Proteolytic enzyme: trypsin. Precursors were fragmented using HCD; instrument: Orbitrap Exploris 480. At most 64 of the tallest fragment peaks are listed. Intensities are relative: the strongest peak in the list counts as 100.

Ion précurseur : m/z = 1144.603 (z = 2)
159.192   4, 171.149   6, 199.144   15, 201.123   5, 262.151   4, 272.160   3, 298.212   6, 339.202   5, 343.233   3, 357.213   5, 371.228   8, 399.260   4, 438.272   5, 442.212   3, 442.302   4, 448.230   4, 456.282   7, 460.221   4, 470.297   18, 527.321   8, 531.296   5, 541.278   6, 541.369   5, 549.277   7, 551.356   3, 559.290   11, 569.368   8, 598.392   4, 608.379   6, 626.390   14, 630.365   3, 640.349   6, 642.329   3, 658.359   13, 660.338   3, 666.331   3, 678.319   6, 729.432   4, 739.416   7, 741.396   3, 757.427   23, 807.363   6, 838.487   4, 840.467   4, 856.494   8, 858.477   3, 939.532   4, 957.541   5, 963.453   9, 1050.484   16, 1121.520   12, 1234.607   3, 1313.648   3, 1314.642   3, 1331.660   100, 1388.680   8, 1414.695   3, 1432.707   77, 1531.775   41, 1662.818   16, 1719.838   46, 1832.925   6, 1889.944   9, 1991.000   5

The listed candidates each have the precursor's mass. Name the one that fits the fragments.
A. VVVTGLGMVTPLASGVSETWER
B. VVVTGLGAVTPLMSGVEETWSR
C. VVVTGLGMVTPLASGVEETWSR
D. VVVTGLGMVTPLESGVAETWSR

Answer: C
The matched b and y ions number 23 for A, 18 for B, 27 for C and 24 for D.

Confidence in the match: firm
What each peak is: 171.149 (a2), 199.144 (b2), 201.123 (internal-VT), 262.151 (y2), 272.160 (internal-TGL), 298.212 (b3), 357.213 (internal-VVTG), 371.228 (internal-VTGL), 399.260 (b4), 438.272 (b5-H2O), 448.230 (y3), 456.282 (b5), 541.369 (a6), 549.277 (y4), 551.356 (b6-H2O), 569.368 (b6), 598.392 (a7), 608.379 (b7-H2O), 626.390 (b7), 666.331 (y12++), 678.319 (y5), 729.432 (a8), 739.416 (b8-H2O), 757.427 (b8), 807.363 (y6), 838.487 (b9-H2O), 856.494 (b9), 939.532 (b10-H2O), 957.541 (b10), 963.453 (y8), 1050.484 (y9), 1121.520 (y10), 1234.607 (y11), 1313.648 (y12-H2O), 1314.642 (y12-NH3), 1331.660 (y12), 1414.695 (y13-H2O), 1432.707 (y13), 1531.775 (y14), 1662.818 (y15), 1719.838 (y16), 1832.925 (y17), 1889.944 (y18), 1991.000 (y19)